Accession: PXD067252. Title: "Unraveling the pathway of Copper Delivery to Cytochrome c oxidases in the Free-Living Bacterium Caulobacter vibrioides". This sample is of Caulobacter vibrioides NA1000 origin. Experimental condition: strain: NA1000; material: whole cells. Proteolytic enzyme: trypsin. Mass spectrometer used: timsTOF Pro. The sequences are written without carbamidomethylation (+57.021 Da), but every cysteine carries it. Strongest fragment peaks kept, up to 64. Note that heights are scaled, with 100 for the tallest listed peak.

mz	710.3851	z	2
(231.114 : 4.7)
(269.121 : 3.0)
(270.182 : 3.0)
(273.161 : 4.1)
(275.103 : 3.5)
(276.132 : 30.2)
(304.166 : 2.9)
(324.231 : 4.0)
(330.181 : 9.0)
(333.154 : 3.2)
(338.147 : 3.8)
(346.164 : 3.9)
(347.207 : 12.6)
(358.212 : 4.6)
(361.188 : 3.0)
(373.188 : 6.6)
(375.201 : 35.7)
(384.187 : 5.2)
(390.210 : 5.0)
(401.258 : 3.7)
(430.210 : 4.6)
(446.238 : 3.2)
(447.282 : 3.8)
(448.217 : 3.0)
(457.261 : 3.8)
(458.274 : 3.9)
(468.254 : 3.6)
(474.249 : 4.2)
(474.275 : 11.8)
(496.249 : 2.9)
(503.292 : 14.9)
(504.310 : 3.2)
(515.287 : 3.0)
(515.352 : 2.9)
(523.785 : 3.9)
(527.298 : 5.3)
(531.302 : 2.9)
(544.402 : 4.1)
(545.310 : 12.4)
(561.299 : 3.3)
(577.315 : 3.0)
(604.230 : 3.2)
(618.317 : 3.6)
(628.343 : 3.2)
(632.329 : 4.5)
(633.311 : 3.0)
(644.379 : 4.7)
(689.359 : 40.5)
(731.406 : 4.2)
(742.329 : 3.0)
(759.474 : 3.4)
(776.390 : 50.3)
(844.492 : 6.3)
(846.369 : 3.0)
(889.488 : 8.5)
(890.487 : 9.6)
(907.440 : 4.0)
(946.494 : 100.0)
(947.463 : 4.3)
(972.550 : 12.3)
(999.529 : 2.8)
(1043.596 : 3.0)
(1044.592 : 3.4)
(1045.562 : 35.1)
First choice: GFAVVGLSGELSQR
Assignment confidence: confident
Explained intensity: 66%; Bonds covered: 9 of 13; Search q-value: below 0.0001; Source protein: DEAD-box RNA helicase-like protein (CCNA_01546, A0A0H3C896); Measured neutral mass: 1418.756 Da; Stretches of unproven order: G1-A3, S12-R14
Explained peaks: 390.21 = y3, 503.29 = y4, 632.33 = y5, 689.36 = y6, 776.39 = y7, 889.49 = y8, 946.49 = y9, 1045.56 = y10, 276.13 = b3, 375.20 = b4, 474.28 = b5, 531.30 = b6, 644.38 = b7, 731.41 = b8, 373.19 = y3-NH3, 347.21 = a4, 270.18 = int AVV, 890.49 = y8 M+1